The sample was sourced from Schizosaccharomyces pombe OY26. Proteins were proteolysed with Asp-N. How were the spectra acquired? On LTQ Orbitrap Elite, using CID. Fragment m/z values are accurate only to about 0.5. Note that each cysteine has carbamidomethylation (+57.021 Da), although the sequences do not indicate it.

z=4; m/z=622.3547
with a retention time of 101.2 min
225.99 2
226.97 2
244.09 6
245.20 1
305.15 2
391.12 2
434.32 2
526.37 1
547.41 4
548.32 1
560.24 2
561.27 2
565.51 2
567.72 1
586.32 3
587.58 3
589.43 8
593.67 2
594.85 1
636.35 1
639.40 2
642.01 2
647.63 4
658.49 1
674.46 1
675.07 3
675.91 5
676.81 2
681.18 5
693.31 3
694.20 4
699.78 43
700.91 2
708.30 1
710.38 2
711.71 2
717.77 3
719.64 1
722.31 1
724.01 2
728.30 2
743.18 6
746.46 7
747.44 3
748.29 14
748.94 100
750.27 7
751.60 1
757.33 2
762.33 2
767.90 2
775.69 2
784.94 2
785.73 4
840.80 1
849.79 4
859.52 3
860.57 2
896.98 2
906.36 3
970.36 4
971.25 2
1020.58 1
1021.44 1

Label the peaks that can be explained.
y3: 305.15
y7: 746.46
y8: 859.52
y16(2+): 849.79
y20(3+): 699.78
b2: 244.09
y14-H2O(2+) or y14-NH3(2+): 748.29
y7+i: 747.44
y8+i: 860.57

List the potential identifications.
DQFGVELGKKLAKNVLAQLETKG
Confidence: near certain, 99%

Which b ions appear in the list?
b2.

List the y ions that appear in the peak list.
y3, y7, y8, y16 and y20.